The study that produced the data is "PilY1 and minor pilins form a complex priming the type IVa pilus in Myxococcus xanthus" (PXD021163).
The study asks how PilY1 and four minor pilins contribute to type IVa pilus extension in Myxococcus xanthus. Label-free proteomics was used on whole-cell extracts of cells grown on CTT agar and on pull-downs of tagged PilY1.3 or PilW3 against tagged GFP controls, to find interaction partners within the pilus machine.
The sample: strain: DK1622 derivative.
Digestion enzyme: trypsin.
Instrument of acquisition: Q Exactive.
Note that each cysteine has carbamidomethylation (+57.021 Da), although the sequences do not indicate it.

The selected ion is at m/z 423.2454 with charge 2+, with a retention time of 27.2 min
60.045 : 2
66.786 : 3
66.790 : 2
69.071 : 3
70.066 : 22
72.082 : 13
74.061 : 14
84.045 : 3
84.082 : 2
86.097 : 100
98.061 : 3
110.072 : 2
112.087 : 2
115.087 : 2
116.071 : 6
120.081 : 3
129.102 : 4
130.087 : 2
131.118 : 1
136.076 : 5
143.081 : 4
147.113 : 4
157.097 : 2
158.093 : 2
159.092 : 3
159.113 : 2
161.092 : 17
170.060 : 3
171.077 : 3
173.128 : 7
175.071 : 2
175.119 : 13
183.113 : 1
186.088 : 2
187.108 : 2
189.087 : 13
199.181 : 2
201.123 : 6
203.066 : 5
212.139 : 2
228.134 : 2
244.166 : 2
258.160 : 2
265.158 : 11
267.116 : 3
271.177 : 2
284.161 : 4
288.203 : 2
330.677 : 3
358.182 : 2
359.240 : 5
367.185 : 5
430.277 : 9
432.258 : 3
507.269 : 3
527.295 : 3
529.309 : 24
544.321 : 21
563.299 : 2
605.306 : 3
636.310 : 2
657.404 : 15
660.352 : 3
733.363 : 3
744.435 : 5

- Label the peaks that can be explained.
    175.119 y1
  288.203 y2
  359.240 y3
  430.277 y4
  544.321 y5
  657.404 y6
  744.435 y7
  189.087 b2
  158.093 y1-NH3
  271.177 y2-NH3
  527.295 y5-NH3
  171.077 b2-H2O
  284.161 b3-H2O
  74.061 a1
  161.092 a2
  115.087 internal-AA-CO
  143.081 internal-AA
  173.128 internal-SL-CO
  183.113 internal-SL-H2O
  186.088 internal-NA
  201.123 internal-SL
  228.134 internal-LN
  60.045 imm S
  86.097 imm L/I
  112.087 imm R-NH3

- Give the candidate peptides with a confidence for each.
  TSLNAALR (0.99)

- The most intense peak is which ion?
  m/z 86.097 represents imm L/I, namely the immonium ion of leucine or isoleucine.

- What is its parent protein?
  2,3,4,5-tetrahydropyridine-2-carboxylate N-succinyltransferase (MXAN_6779, Q1CXH7), residues 267 to 274.

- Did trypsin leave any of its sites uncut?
  Zero missed sites.

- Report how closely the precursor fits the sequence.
  With a calculated m/z of 423.2456, the error comes to -0.5 ppm.